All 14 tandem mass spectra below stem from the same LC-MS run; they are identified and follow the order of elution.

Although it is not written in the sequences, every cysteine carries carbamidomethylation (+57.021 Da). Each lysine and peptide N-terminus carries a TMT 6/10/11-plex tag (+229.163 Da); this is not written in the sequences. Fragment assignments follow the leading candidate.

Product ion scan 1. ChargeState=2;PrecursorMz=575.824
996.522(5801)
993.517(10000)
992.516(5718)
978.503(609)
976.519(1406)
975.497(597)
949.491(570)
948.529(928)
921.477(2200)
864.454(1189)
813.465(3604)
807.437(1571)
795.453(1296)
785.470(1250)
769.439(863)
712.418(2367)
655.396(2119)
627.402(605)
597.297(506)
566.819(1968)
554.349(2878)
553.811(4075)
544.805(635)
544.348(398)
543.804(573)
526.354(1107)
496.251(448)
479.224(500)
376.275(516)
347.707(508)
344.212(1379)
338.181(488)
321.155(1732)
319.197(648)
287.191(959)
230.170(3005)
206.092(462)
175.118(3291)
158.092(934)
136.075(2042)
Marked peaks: {"136.075": "imm. Y", "158.092": "y1-NH3+", "175.118": "y1+", "230.170": "intact tag", "287.191": "b1+", "321.155": "y2-NH3+", "338.181": "y2+", "344.212": "b2+", "479.224": "y4-NH3+", "496.251": "y4+", "526.354": "a4+", "554.349": "b4+", "566.819": "p-H2O++", "597.297": "y5+", "627.402": "a5+", "655.396": "b5+", "712.418": "b6+", "785.470": "a7+", "795.453": "b7-H2O+", "807.437": "y7+", "813.465": "b7+", "864.454": "y8+", "948.529": "a8+", "976.519": "b8+"}
Putative peptide: GGPLTGTYR
Confidence in the match: confident
Mods: only the fixed ones
Molecular formula: C48[13C]4H84N13[15N]O15
Theoretical neutral mass: 1149.6345 Da
Matched intensity: 52%
Bond coverage: 7 of 8

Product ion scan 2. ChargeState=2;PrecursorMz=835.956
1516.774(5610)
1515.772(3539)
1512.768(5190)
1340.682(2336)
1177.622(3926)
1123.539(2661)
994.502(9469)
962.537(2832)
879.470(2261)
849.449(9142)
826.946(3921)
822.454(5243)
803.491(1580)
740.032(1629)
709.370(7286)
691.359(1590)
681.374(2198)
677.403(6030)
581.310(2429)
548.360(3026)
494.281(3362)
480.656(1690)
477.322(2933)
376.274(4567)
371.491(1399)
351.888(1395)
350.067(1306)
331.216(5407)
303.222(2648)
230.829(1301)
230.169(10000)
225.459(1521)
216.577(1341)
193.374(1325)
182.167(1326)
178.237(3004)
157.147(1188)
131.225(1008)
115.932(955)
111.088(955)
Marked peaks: {"230.169": "intact tag", "303.222": "a1+", "331.216": "b1+", "376.274": "y1+", "477.322": "y2+", "494.281": "b2+", "548.360": "y3+", "581.310": "b3+", "677.403": "y4+", "681.374": "a4+", "691.359": "b4-H2O+", "709.370": "b4+", "822.454": "b5+", "826.946": "p-H2O++", "849.449": "y6+", "879.470": "b6+", "962.537": "y7+", "994.502": "b7+", "1123.539": "b8+", "1177.622": "y9+", "1340.682": "y10+"}
Putative peptide: TYSQIGDEATK
Confidence in the match: confident
Mods: only the fixed ones
Molecular formula: C67[13C]8H121N15[15N]2O25
Theoretical neutral mass: 1669.8929 Da
Matched intensity: 71%
Bond coverage: 10 of 10

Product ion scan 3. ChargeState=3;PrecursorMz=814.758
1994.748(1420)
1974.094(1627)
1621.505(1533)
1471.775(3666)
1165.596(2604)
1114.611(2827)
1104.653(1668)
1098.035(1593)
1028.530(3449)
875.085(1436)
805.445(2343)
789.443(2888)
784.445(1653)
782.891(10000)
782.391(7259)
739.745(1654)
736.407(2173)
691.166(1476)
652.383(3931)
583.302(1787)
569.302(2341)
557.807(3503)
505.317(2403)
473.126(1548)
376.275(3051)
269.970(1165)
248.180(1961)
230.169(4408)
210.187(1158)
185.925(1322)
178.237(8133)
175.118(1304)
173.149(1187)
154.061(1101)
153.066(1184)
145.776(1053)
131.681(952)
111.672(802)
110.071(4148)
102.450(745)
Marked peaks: {"110.071": "imm. H", "230.169": "intact tag", "376.275": "y1+", "505.317": "y2+", "557.807": "y7++", "583.302": "b8++", "652.383": "y3+", "789.443": "y4+", "1028.530": "b7+", "1114.611": "y7+", "1165.596": "b8+"}
Putative peptide: HLQAYGEHYPLDHFEK
Confidence in the match: probable
Mods: only the fixed ones
Molecular formula: C108[13C]8H166N26[15N]2O30
Theoretical neutral mass: 2441.2534 Da
Matched intensity: 35%
Bond coverage: 7 of 15

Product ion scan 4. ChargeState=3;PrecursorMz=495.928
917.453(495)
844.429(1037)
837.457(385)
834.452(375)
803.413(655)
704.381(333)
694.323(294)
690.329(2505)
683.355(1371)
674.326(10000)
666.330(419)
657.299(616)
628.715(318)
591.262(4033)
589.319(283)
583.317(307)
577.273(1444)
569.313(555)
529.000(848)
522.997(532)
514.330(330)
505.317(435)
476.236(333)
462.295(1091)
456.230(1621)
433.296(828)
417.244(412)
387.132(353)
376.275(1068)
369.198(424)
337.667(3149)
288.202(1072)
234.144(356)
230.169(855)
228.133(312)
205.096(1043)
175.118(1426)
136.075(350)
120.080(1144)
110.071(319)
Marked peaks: {"110.071": "imm. H", "175.118": "y1+", "230.169": "intact tag", "369.198": "y3+", "456.230": "y4+", "476.236": "b2+", "569.313": "y5+", "591.262": "b3+", "666.330": "y6-NH3+", "683.355": "y6+", "690.329": "b4+", "803.413": "b5+", "917.453": "b6+"}
Putative peptide: MDDVINISGHR
Confidence in the match: confident
Mods: only the fixed ones
Molecular formula: C59[13C]4H105N18[15N]O20S
Theoretical neutral mass: 1484.7609 Da
Matched intensity: 34%
Bond coverage: 8 of 10

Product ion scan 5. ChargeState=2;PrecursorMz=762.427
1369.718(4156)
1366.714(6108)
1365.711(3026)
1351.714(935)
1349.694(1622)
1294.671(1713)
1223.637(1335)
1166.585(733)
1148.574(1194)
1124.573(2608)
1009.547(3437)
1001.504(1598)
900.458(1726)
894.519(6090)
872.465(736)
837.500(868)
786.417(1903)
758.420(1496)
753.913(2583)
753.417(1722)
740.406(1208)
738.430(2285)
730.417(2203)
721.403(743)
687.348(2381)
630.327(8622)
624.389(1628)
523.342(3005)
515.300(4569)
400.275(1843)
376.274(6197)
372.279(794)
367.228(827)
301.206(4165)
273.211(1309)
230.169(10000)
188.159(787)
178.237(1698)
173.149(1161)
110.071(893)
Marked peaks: {"230.169": "intact tag", "273.211": "a1+", "301.206": "b1+", "372.279": "a2+", "376.274": "y1+", "400.275": "b2+", "515.300": "b3+", "523.342": "y2+", "624.389": "y3+", "630.327": "b4+", "687.348": "b5+", "721.403": "y4-NH3+", "738.430": "y4+", "753.417": "p-H2O++", "753.913": "p-NH3++", "758.420": "a6+", "786.417": "b6+", "837.500": "y5+", "872.465": "a7+", "894.519": "y6+", "900.458": "b7+", "1001.504": "b8+", "1009.547": "y7+", "1124.573": "y8+", "1148.574": "b9+", "1223.637": "y9+"}
Putative peptide: AVDDGVNTFK
Confidence in the match: confident
Mods: only the fixed ones
Molecular formula: C62[13C]8H112N14[15N]2O21
Theoretical neutral mass: 1522.8397 Da
Matched intensity: 73%
Bond coverage: 9 of 9

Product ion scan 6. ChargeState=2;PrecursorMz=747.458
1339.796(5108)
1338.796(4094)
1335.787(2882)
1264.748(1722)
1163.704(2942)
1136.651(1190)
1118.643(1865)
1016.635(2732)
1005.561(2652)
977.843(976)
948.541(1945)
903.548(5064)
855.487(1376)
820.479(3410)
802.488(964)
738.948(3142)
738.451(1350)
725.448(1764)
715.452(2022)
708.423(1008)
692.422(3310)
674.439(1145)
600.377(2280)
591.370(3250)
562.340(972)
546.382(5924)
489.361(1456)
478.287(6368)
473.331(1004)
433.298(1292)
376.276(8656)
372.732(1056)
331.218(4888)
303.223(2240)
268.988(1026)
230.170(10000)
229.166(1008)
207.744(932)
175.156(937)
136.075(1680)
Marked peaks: {"230.170": "intact tag", "303.223": "a1+", "331.218": "b1+", "376.276": "y1+", "478.287": "b2+", "489.361": "y2+", "546.382": "y3+", "591.370": "b3+", "674.439": "y4+", "692.422": "b4+", "738.451": "p-H2O++", "738.948": "p-NH3++", "820.479": "b5+", "903.548": "y6+", "948.541": "b6+", "1005.561": "b7+", "1016.635": "y7+", "1118.643": "b8+", "1163.704": "y8+"}
Putative peptide: TFITQQGIK
Confidence in the match: confident
Mods: only the fixed ones
Molecular formula: C63[13C]8H118N14[15N]2O18
Theoretical neutral mass: 1492.9019 Da
Matched intensity: 67%
Bond coverage: 8 of 8

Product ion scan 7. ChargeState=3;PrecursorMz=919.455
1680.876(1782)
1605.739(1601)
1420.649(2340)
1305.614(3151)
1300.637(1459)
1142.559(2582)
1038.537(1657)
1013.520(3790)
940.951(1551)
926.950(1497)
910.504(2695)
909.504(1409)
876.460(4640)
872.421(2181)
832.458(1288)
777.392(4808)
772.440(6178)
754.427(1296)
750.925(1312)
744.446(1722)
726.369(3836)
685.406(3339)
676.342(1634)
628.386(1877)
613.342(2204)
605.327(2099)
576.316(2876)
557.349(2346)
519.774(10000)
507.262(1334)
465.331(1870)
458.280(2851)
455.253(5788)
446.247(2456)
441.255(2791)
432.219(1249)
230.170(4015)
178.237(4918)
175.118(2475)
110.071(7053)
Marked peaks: {"110.071": "imm. H", "175.118": "y1+", "230.170": "intact tag", "432.219": "y3+", "446.247": "b7-H2O++", "455.253": "b7++", "458.280": "b2+", "507.262": "y8++", "519.774": "b8++", "557.349": "b3+", "576.316": "b9++", "628.386": "b4+", "676.342": "y5+", "685.406": "b5+", "726.369": "b12++", "744.446": "a6+", "754.427": "b6-H2O+", "772.440": "b6+", "777.392": "y6+", "872.421": "b14++", "876.460": "y7+", "909.504": "b7+", "940.951": "b15++", "1013.520": "y8+", "1038.537": "b8+", "1142.559": "y9+", "1305.614": "y10+", "1420.649": "y11+", "1605.739": "y13+"}
Putative peptide: EVVAGSHELGQDYEHVTMLQER
Confidence in the match: confident
Mods: only the fixed ones
Molecular formula: C115[13C]4H187N32[15N]O40S
Theoretical neutral mass: 2755.3438 Da
Matched intensity: 79%
Bond coverage: 17 of 21

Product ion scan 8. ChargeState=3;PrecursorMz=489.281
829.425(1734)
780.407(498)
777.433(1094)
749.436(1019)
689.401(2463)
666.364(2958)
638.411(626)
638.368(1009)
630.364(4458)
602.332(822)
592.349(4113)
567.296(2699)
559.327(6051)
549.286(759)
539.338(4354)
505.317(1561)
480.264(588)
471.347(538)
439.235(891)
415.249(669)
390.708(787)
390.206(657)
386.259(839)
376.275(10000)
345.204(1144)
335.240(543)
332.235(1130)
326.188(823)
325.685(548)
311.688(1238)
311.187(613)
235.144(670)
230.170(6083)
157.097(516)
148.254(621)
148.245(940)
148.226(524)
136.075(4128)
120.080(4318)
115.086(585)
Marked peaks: {"120.080": "imm. F", "230.170": "intact tag", "345.204": "y4++", "376.275": "y1+", "505.317": "y2+", "559.327": "b3+", "592.349": "y3+", "630.364": "b4+", "689.401": "y4+", "749.436": "a5+", "777.433": "b5+"}
Putative peptide: TLDAFPSEK
Confidence in the match: confident
Mods: only the fixed ones
Molecular formula: C61[13C]8H110N12[15N]2O20
Theoretical neutral mass: 1464.8230 Da
Matched intensity: 56%
Bond coverage: 6 of 8

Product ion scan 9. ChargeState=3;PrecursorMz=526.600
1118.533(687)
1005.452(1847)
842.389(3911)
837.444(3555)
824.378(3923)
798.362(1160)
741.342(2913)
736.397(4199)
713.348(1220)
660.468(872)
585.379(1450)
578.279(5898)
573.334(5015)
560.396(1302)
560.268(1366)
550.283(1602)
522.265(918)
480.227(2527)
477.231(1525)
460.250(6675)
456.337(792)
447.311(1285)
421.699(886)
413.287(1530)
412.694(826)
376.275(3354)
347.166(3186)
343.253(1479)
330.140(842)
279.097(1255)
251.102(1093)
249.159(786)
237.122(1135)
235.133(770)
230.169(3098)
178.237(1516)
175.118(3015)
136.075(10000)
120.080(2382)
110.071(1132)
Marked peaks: {"136.075": "imm. Y", "175.118": "y1+", "230.169": "intact tag", "330.140": "y3-NH3+", "347.166": "y3+", "460.250": "y4+", "477.231": "b2+", "550.283": "a3+", "560.268": "b3-H2O+", "573.334": "y5+", "578.279": "b3+", "713.348": "a4+", "736.397": "y6+", "741.342": "b4+", "824.378": "b5-H2O+", "837.444": "y7+", "842.389": "b5+", "1005.452": "b6+", "1118.533": "b7+"}
Putative peptide: SCTYTYLLGDR
Confidence in the match: confident
Mods: only the fixed ones
Molecular formula: C66[13C]4H109N16[15N]O22S
Theoretical neutral mass: 1576.7758 Da
Matched intensity: 69%
Bond coverage: 8 of 10

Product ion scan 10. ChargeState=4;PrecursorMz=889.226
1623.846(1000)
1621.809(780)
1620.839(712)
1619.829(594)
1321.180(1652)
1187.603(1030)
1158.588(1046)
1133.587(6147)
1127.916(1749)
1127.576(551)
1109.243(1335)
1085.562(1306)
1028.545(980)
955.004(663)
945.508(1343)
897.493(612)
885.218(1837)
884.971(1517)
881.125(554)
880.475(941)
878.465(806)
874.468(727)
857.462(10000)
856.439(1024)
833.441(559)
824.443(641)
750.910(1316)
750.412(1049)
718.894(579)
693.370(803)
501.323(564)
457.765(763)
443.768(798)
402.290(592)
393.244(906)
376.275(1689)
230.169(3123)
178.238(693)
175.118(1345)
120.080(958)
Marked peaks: {"120.080": "imm. F", "175.118": "y1+", "230.169": "intact tag", "393.244": "b5++", "457.765": "b6++", "501.323": "b3+", "693.370": "y6+", "750.412": "b12++", "750.910": "b12++ isotope", "833.441": "y12++", "884.971": "p-NH3++++", "885.218": "p-NH3++++ isotope", "897.493": "b6-NH3+", "1158.588": "y17++"}
Putative peptide: ASLQREPGLGFNFELTEQQKEFQATAR
Confidence in the match: probable
Mods: only the fixed ones
Molecular formula: C152[13C]8H251N41[15N]2O48
Theoretical neutral mass: 3552.8731 Da
Matched intensity: 30%
Bond coverage: 8 of 26

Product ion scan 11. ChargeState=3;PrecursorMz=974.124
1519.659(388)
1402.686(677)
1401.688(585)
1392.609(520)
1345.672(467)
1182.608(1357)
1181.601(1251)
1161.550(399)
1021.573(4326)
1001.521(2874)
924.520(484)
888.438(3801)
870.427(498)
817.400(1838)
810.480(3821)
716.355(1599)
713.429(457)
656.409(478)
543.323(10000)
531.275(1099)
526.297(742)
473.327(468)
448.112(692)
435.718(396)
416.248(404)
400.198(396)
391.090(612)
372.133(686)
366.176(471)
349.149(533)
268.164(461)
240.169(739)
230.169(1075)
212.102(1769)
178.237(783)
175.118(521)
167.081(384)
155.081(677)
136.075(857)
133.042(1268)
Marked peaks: {"133.042": "imm. C(cam)", "136.075": "imm. Y", "155.081": "int PG", "175.118": "y1+", "212.102": "int PN", "230.169": "intact tag", "268.164": "int PGI", "349.149": "int GAGY", "366.176": "int PNPG", "372.133": "int CPN", "391.090": "int CDD", "416.248": "b1+", "448.112": "int CDDG", "526.297": "y5-NH3+", "531.275": "b2+", "543.323": "y5+", "656.409": "y6+", "713.429": "y7+", "716.355": "b4+", "810.480": "y8+", "817.400": "b5+", "870.427": "b6-H2O+", "888.438": "b6+", "924.520": "y9+", "1001.521": "b7+", "1021.573": "y10+", "1161.550": "b8+", "1181.601": "y11+", "1182.608": "y11+ isotope", "1401.688": "y13+", "1402.686": "y13+ isotope", "1519.659": "b12+"}
Putative peptide: WDGQTAICDDGAGYCPNPGIPLGTR
Confidence in the match: confident
Mods: only the fixed ones
Molecular formula: C122[13C]4H191N34[15N]O41S2
Theoretical neutral mass: 2919.3483 Da
Matched intensity: 92%
Bond coverage: 16 of 24

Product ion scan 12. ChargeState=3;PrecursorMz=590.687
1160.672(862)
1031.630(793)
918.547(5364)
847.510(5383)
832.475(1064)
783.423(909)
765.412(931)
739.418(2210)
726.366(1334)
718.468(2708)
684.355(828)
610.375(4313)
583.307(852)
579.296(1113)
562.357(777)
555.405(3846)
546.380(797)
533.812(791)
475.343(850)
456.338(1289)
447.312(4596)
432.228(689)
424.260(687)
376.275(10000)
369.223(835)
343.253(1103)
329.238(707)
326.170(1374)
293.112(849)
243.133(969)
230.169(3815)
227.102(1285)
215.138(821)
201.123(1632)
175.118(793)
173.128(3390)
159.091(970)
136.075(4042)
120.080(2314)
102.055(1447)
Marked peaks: {"102.055": "imm. E", "136.075": "imm. Y", "215.138": "int LE-CO", "230.169": "intact tag", "243.133": "int LE", "293.112": "int YE", "343.253": "b1+", "376.275": "y1+", "447.312": "y2+", "456.338": "b2+", "555.405": "b3+", "610.375": "y3+", "718.468": "b4+", "739.418": "y4+", "847.510": "b5+", "918.547": "b6+", "1031.630": "b7+", "1160.672": "b8+"}
Putative peptide: LLVYEALEYAK
Confidence in the match: confident
Mods: only the fixed ones
Molecular formula: C79[13C]8H138N14[15N]2O22
Theoretical neutral mass: 1769.0381 Da
Matched intensity: 69%
Bond coverage: 10 of 10

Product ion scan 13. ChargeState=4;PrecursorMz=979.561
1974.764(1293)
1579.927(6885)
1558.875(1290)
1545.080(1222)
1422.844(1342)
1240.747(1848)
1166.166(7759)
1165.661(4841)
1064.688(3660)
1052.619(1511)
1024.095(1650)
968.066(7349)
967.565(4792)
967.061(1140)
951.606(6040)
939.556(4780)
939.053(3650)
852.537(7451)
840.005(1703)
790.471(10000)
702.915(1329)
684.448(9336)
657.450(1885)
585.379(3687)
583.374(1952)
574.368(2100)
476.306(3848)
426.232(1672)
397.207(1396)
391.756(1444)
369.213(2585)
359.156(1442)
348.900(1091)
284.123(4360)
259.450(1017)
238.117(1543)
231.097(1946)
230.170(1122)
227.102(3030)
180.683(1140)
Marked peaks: {"227.102": "int PE", "230.170": "intact tag", "231.097": "int TE", "284.123": "int PEG", "359.156": "int TEQ", "369.213": "int LGPT", "397.207": "int EVPA", "585.379": "b3+", "657.450": "y4+", "684.448": "b4+", "790.471": "y13++", "840.005": "y14++", "852.537": "b6+", "939.053": "y16++", "939.556": "y16++ isotope", "951.606": "b7+", "967.565": "y17++", "968.066": "y17++ isotope", "1052.619": "y19++", "1064.688": "b8+", "1165.661": "y21++", "1166.166": "y21++ isotope", "1240.747": "y10+", "1422.844": "b11+", "1579.927": "y13+"}
Putative peptide: LLEVPAVLTEQYPEGLGPTVPELGAEGLRPLAK
Confidence in the match: probable
Mods: only the fixed ones
Molecular formula: C174[13C]8H298N40[15N]2O52
Theoretical neutral mass: 3914.2174 Da
Matched intensity: 81%
Bond coverage: 14 of 32

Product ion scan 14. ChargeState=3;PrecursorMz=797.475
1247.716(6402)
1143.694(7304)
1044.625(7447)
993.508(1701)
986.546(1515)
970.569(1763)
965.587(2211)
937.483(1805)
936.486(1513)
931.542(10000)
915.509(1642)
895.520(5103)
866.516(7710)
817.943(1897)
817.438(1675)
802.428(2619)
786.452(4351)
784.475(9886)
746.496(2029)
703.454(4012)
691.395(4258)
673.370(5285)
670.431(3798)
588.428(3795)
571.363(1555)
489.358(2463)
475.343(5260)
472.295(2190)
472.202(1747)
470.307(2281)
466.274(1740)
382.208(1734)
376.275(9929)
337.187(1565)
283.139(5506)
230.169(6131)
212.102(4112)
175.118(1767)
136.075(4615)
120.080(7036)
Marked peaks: {"120.080": "imm. F", "136.075": "imm. Y", "212.102": "int PN", "230.169": "intact tag", "283.139": "int PNA", "376.275": "y1+", "382.208": "int VPNA", "472.295": "b2+", "475.343": "y2+", "571.363": "b3+", "588.428": "y3+", "670.431": "b4+", "703.454": "y4+", "784.475": "b5+", "866.516": "y5+", "931.542": "b6+", "965.587": "y6+", "1044.625": "b7+", "1143.694": "b8+", "1247.716": "y9+"}
Putative peptide: IEVVNFLVPNAVYDIVK
Confidence in the match: confident
Mods: only the fixed ones
Molecular formula: C108[13C]8H186N22[15N]2O29
Theoretical neutral mass: 2389.4027 Da
Matched intensity: 69%
Bond coverage: 13 of 16

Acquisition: Taxon: Felis catus. The study profiles metabolic reprogramming in the kidneys of domestic cats with spontaneous chronic kidney disease, comparing healthy controls, early-stage (IRIS 1/2) and late-stage (IRIS 3/4) CKD. Renal cortex and medulla proteomes were measured with TMT 6-plex multiplexing, with pooled reference channels in every set, alongside serum metabolomics and tissue RNA-seq. Experimental condition: material: kidney cortex. Cleaved with trypsin. The peptides were measured on Orbitrap Fusion Lumos.